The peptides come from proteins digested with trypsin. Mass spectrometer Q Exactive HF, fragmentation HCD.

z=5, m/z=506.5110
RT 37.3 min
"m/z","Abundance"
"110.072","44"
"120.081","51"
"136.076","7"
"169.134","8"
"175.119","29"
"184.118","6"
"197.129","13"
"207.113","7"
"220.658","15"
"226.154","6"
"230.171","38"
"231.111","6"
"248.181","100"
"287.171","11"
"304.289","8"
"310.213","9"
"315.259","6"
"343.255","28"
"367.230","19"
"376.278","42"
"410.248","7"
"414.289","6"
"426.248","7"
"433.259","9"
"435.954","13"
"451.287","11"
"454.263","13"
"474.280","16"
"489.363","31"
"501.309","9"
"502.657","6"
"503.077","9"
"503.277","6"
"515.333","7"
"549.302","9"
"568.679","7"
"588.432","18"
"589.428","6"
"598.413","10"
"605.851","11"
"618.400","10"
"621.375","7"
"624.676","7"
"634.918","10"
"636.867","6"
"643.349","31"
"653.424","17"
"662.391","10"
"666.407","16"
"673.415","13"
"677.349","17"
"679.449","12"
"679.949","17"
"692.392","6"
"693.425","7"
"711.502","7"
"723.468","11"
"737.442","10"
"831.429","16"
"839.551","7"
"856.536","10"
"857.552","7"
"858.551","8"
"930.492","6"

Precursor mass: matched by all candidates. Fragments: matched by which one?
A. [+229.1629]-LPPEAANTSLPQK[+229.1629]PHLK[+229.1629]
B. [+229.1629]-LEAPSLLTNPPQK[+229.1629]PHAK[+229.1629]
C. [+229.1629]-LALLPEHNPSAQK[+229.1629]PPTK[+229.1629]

Choice A ([+229.1629]-LPPEAANTSLPQK[+229.1629]PHLK[+229.1629]). Counting the matched b and y ions gives 9 for A, 2 for B and 3 for C.

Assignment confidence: firm, 99%
Peaks accounted for: 376.278 is y1 +K[+229.1629], 489.363 is y2 +L, 723.468 is y4 +PH, 653.424 is y7++ +PQK[+229.1629], 435.954 is y7+++, 502.657 is y9+++ +SL, 343.255 is b1 +[+229.1629]-L, 666.407 is b4 +PPE, 737.442 is b5 +A, 315.259 is a1, 110.072 is Imm-H, 230.171 is tag ion